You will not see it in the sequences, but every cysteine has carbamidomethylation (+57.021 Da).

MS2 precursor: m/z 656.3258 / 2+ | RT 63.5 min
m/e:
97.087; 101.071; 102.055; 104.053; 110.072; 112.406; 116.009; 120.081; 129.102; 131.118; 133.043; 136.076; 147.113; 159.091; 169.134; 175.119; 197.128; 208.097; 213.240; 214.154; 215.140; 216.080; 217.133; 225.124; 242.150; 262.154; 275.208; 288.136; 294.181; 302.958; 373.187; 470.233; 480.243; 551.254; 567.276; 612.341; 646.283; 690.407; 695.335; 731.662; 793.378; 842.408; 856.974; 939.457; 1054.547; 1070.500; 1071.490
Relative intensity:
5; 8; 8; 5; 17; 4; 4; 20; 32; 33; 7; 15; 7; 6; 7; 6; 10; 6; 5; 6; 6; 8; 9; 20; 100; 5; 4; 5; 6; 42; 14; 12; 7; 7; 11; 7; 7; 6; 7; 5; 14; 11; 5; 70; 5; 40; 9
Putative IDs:
#1 LQMPFQSGEFK - 99%
Calculated monoisotopic mass: 1310.6329 Da; Mass error: +3.2 ppm; Intensity explained: 60%; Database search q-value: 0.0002
Marked peaks: 147.113 [y1] | 294.181 [y2] | 480.243 [y4] | 567.276 [y5] | 695.335 [y6] | 842.408 [y7] | 939.457 [y8] | 470.233 [y8(2+)] | 1070.500 [y9] | 242.150 [b2] | 373.187 [b3] | 129.102 [y1-H2O] | 225.124 [b2-NH3] | 214.154 [a2] | 646.283 [internal PFQSGE] | 101.071 [Q immonium] | 102.055 [E immonium] | 104.053 [M immonium] | 120.081 [F immonium]

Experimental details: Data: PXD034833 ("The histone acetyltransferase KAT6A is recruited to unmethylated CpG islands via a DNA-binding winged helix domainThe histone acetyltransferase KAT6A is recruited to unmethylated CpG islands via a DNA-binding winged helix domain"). Sampled organism(s): Homo sapiens. Experimental condition: strain: HEK293; material: cells; extract: FLAG immunoprecipitation. The digesting enzyme was trypsin. Which instrument and fragmentation? Q Exactive HF and HCD.